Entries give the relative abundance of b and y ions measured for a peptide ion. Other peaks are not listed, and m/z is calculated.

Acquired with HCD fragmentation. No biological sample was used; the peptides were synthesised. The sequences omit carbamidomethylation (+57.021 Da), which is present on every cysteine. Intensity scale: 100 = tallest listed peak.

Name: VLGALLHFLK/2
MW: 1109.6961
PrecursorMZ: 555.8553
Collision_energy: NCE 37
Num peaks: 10
147.113 56 y1
213.160 63 b2
270.181 30 b3
341.218 20 b4
407.265 24 y3
544.324 48 y4
657.408 33 y5
770.492 23 y6
898.551 100 y8
1011.635 21 y9

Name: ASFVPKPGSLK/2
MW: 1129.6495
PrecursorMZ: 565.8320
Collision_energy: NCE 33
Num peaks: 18
147.113 5 y1
159.076 4 b2
260.197 1 y2
306.145 17 b3
347.229 1 y3
363.729 13 y7++
404.250 2 y4
405.213 3 b4
413.263 4 y8++
486.797 2 y9++
501.303 67 y5
530.313 4 y10++
629.398 6 y6
726.451 100 y7
825.519 11 y8
972.588 4 y9
984.551 1 b10
1059.620 1 y10

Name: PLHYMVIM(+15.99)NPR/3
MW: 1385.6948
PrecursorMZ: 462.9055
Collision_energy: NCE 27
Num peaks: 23
175.119 5 y1
211.144 1 b2
256.137 6 b4++
267.129 3 y4++
272.172 16 y2
321.657 18 b5++
323.671 18 y5++
348.203 15 b3
371.191 14 b6++
373.205 4 y6++
386.215 27 y3
427.733 4 b7++
501.251 1 b8++
511.266 29 b4
533.250 80 y4
588.786 3 y9++
642.307 50 b5
646.334 52 y5
741.375 100 b6
745.403 19 y6
854.459 8 b7
876.443 3 y7
1039.506 2 y8

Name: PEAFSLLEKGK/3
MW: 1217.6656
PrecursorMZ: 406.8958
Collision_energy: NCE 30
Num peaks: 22
147.113 9 y1
166.618 2 y3++
204.134 26 y2
227.103 28 b2
231.140 1 y4++
287.682 28 y5++
298.140 40 b3
332.229 36 y3
344.224 5 y6++
387.740 6 y7++
445.208 20 b4
461.272 100 y4
461.274 100 y8++
496.792 19 y9++
532.240 48 b5
536.787 2 b10++
561.314 16 y10++
574.356 98 y5
645.324 15 b6
687.440 14 y6
774.472 20 y7
921.540 5 y8

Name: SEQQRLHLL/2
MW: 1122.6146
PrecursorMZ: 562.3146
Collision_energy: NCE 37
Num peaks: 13
132.102 6 y1
217.082 31 b2
245.186 23 y2
315.154 7 b5++
345.140 6 b3
382.245 14 y3
440.225 49 b7++
629.300 79 b5
651.430 18 y5
742.384 100 b6
779.489 21 y6
879.443 79 b7
907.547 40 y7

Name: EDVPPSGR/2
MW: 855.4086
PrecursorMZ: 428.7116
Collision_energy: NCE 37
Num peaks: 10
175.119 10 y1
208.616 13 y4++
232.140 2 y2
245.077 34 b2
257.143 43 y5++
319.172 9 y3
416.225 91 y4
513.278 100 y5
612.346 8 y6
727.373 2 y7

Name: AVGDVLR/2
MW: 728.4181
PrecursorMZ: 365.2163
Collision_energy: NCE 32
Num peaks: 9
171.113 12 b2
175.119 24 y1
228.134 1 b3
288.203 5 y2
329.698 1 y6++
387.271 37 y3
502.298 6 y4
559.320 100 y5
658.388 5 y6

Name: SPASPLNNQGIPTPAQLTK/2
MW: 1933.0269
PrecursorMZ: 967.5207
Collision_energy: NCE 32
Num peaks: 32
147.113 5 y1
185.092 11 b2
248.160 10 y2
256.129 18 b3
343.161 14 b4
361.245 9 y3
440.214 3 b5
489.303 7 y4
553.298 6 b6
560.340 2 y5
657.393 52 y6
667.341 3 b7
691.375 3 y13++
758.441 4 y7
781.384 3 b8
796.444 13 y15++
839.960 3 y16++
855.493 100 y8
909.442 3 b9
924.005 2 y18++
966.464 3 b10
968.578 11 y9
1025.599 19 y10
1079.548 9 b11
1153.658 3 y11
1267.700 9 y12
1277.648 2 b13
1381.743 7 y13
1494.828 2 y14
1591.880 9 y15
1678.912 1 y16
1749.949 1 y17

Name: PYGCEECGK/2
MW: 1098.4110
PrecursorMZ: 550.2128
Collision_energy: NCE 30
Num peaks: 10
147.113 7 y1
204.134 4 y2
261.123 24 b2
318.145 6 b3
364.165 12 y3
493.208 9 y4
501.686 7 y8++
782.281 12 y6
839.302 100 y7
1002.366 66 y8

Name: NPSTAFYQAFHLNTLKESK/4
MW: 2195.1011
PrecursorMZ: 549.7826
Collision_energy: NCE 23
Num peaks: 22
147.113 3 y1
212.103 30 b2
234.145 21 y2
299.135 4 b3
471.220 3 b5
472.593 12 y12+++
491.282 5 y4
526.947 67 y13+++
535.304 26 y9++
575.970 100 y14+++
599.649 66 y15+++
608.838 33 y10++
618.288 20 b6
633.332 48 y16+++
644.356 70 y11++
654.995 6 b17+++
662.342 49 y17+++
694.693 22 y18+++
708.386 39 y12++
789.917 44 y13++
863.452 34 y14++
898.970 23 y15++

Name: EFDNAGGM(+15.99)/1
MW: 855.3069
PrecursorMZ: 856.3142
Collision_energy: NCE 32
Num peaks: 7
166.053 100 y1
223.075 89 y2
277.118 15 b2
280.096 72 y3
351.133 79 y4
506.188 19 b4
577.225 36 b5